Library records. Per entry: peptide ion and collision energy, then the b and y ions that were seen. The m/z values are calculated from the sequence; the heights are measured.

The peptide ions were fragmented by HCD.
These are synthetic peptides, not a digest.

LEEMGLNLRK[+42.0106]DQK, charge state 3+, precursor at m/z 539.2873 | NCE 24
243.134	17	b2
275.171	3	y2
372.177	4	b3
472.270	2	y7(2+)
528.812	1	y8(2+)
557.322	14	y9(2+)
622.843	20	y10(2+)
671.345	2	b11(2+)
687.364	100	y11(2+)
751.885	37	y12(2+)

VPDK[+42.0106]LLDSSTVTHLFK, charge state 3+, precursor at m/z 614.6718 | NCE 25
147.113	16	y1
197.128	12	b2
294.181	16	y2
323.190	12	y5(2+)
354.718	4	b6(2+)
372.724	16	y6(2+)
407.265	8	y3
412.232	12	b7(2+)
423.248	32	y7(2+)
455.748	12	b8(2+)
466.764	24	y8(2+)
482.261	12	b4
510.280	36	y9(2+)
544.324	20	y4
567.793	12	y10(2+)
595.345	32	b5
624.335	16	y11(2+)
645.372	80	y5
649.846	8	b12(2+)
680.877	20	y12(2+)
708.429	20	b6
718.375	16	b13(2+)
744.440	60	y6
765.930	16	y13(2+)
774.917	32	b14(2+)
823.456	96	b7
845.488	40	y7
848.451	28	b15(2+)
871.970	100	y15(2+)
910.488	12	b8
932.520	20	y8
1019.552	12	y9
1098.568	8	b10
1134.579	12	y10

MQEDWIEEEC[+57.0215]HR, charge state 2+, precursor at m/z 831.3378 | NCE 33
175.119	36	y1
260.106	58	b2
312.178	13	y2
389.149	14	b3
472.209	26	y3
504.176	26	b4
601.251	24	y4
690.255	7	b5
730.294	41	y5
859.336	100	y6
972.420	65	y7
1158.500	47	y8
1273.527	42	y9
1402.569	49	y10

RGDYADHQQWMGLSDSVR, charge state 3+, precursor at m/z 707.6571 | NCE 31
175.119	21	y1
329.157	13	b3
361.219	29	y3
408.175	35	b7(2+)
472.204	89	b8(2+)
476.246	8	y4
536.234	100	b9(2+)
563.278	24	y5
629.273	20	b10(2+)
676.362	13	y6
678.284	73	b6
694.794	12	b11(2+)
722.344	7	y12(2+)
723.304	12	b12(2+)
733.384	93	y7
815.343	43	b7
823.362	3	b14(2+)
864.424	65	y8
880.876	4	b15(2+)
943.402	12	b8
1050.504	58	y9
1071.460	6	b9
1178.562	31	y10
1306.621	6	y11

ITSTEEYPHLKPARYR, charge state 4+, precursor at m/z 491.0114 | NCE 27
175.119	2	y1
215.139	32	b2
331.690	2	y5(2+)
347.542	2	y8(3+)
379.893	5	y9(3+)
395.738	4	y6(2+)
434.247	5	y10(3+)
452.280	3	y7(2+)
477.261	4	y11(3+)
520.276	13	y12(3+)
520.809	5	y8(2+)
553.958	40	y13(3+)
569.336	63	y9(2+)
582.969	100	y14(3+)
596.309	6	b15(3+)
616.651	41	y15(3+)
650.867	38	y10(2+)
662.373	2	y5
715.389	44	y11(2+)
779.910	60	y12(2+)
830.434	31	y13(2+)
873.950	6	y14(2+)